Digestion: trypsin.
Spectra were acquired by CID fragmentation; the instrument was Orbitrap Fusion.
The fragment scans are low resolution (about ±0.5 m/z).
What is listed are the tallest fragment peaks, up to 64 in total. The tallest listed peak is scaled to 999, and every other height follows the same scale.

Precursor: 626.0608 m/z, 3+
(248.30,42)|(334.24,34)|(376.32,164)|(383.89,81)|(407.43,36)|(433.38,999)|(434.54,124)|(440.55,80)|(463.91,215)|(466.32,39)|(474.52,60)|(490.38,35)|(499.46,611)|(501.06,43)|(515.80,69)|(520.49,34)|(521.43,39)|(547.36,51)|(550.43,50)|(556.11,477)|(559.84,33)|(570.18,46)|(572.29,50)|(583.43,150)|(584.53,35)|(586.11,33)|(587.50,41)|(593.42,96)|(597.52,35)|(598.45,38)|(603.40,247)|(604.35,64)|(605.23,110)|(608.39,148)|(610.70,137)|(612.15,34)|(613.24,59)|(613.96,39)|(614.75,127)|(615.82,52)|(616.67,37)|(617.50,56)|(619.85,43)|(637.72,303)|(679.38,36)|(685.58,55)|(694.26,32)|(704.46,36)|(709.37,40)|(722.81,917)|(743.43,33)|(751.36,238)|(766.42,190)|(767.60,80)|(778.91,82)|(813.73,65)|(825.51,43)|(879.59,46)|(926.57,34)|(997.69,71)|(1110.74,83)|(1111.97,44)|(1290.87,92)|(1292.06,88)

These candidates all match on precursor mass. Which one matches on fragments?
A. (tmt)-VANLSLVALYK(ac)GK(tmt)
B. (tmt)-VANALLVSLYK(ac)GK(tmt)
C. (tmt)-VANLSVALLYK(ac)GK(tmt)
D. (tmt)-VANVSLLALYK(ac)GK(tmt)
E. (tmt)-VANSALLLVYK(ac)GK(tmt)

It is D, (tmt)-VANVSLLALYK(ac)GK(tmt).

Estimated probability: 99%
Interpreted peaks: y1 376.32 | y2 433.38 | y3 603.40 | y4 766.42 | y4²⁺ 383.89 | y5 879.59 | b6²⁺ 407.43 | b7 926.57 | b7²⁺ 463.91 | b8 997.69 | b8²⁺ 499.46 | b9 1110.74 | b9²⁺ 556.11 | b10²⁺ 637.72 | b11²⁺ 722.81 | b12²⁺ 751.36 | b8-H2O²⁺ 490.38 | y2 iso1 434.54 | y3 iso1 604.35 | y4 iso1 767.60